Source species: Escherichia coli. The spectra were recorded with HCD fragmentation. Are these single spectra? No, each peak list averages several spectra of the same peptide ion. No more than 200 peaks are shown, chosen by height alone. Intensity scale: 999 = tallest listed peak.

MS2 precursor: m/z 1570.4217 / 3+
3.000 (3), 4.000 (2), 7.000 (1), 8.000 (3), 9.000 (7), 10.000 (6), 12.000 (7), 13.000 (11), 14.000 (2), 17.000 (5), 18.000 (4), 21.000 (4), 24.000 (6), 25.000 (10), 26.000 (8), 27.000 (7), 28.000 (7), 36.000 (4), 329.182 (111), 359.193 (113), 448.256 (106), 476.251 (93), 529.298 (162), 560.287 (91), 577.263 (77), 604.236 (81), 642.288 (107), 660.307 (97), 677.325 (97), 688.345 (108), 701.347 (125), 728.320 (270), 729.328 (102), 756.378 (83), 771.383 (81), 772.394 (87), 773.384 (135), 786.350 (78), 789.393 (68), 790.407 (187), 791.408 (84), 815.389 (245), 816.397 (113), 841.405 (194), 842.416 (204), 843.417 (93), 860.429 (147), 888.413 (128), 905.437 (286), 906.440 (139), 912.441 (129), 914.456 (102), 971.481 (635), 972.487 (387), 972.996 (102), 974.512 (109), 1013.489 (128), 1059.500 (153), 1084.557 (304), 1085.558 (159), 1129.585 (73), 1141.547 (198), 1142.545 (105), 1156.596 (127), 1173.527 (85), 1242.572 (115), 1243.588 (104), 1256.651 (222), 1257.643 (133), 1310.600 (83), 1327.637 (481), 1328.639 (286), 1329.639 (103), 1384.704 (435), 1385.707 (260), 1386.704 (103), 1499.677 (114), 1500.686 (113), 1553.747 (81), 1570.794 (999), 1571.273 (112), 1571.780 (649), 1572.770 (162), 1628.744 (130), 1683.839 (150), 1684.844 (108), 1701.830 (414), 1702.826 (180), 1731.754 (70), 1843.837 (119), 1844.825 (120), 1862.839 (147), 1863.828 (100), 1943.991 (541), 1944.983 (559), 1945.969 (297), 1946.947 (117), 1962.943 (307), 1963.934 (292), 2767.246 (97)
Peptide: LTNFSNLDPDMLNKPFDPNNDYSIPYIWGATAIGVNGDAVDPK
Estimated probability: 90%
Theoretical neutral mass: 4708.2432 Da; Cleavages seen: 17 of 42; Protein: Spermidine/putrescine-binding periplasmic protein (potD, P0AFK9); Location: 104-146; Stretches of unproven order: L1-N3, S5-N6, P9-K14, P15-D17, P18-I24, P25-W28, G29-A30, T31-A32, G37-D38, A39-V40, D41-K43
Peak identities: {"971.481": "y10", "1944.983": "y19 isotope", "1943.991": "y19", "1384.704": "y15", "972.487": "y10 isotope", "1962.943": "b17", "1084.557": "y11", "1945.969": "y19 2nd isotope", "1963.934": "b17 isotope", "905.437": "b8", "1385.707": "y15 isotope", "815.389": "y8", "1256.651": "y13", "790.407": "b7", "529.298": "y5", "1085.558": "y11 isotope", "906.440": "b8 isotope", "773.384": "b7-NH3", "1257.643": "y13 isotope", "888.413": "b8-NH3", "701.347": "y7", "1946.947": "y19 3rd isotope", "359.193": "y3", "816.397": "y8 isotope", "329.182": "b3", "688.345": "int PYIWGA", "448.256": "a4", "1386.704": "y15 2nd isotope", "914.456": "y9", "677.325": "b6", "660.307": "b6-NH3", "476.251": "b4", "560.287": "int PYIW", "772.394": "b7-H2O", "791.408": "b7 isotope", "1553.747": "y29 2+", "604.236": "int PNNDY"}